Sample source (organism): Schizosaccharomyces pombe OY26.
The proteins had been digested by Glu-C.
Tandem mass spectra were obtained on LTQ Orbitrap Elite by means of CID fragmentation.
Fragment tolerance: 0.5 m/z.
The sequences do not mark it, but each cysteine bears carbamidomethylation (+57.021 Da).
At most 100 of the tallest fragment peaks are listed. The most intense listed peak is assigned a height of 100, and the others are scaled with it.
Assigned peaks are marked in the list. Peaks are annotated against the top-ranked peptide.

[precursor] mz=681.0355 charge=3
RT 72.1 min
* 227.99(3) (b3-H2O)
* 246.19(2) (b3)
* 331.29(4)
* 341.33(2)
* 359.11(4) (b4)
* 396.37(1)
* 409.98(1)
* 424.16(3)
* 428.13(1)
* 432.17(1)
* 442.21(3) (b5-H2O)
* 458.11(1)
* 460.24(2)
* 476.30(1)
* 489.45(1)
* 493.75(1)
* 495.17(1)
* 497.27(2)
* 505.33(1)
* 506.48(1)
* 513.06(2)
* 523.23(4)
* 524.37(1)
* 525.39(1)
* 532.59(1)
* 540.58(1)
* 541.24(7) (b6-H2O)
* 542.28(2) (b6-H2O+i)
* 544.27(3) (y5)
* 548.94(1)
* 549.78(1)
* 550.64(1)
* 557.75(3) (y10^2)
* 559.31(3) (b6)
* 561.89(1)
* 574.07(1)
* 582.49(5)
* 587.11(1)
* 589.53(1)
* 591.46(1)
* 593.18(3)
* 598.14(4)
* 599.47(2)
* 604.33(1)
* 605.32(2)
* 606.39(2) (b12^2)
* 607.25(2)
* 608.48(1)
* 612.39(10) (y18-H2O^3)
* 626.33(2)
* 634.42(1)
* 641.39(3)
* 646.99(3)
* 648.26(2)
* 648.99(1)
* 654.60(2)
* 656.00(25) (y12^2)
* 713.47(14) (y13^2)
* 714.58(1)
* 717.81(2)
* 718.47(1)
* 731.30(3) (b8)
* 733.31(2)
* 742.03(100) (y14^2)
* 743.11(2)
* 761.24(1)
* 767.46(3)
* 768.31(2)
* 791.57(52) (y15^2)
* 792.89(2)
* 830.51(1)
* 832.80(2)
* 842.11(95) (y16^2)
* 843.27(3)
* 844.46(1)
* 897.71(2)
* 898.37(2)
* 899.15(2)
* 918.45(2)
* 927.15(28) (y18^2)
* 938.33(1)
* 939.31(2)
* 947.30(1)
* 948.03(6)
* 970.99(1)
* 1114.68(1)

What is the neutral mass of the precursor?
Using (m/z − 1.00728) × 3, the mass is 2040.085 Da.

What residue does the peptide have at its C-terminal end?
Glutamate [E].

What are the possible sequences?
TSGLTVGDPVQRTGKPLSVE
ID confidence: 0.99

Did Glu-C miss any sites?
Missed cleavages: none.

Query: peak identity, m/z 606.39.
The peak at m/z 606.39 is b12^2: the first 12 residues (TSGLTVGDPVQR), charge 2+.

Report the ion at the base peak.
Ion y14^2 is the peak at m/z 742.03: the last 14 residues (GDPVQRTGKPLSVE), charge 2+.

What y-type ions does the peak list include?
y5, y10, y12, y13, y14, y15, y16 and y18.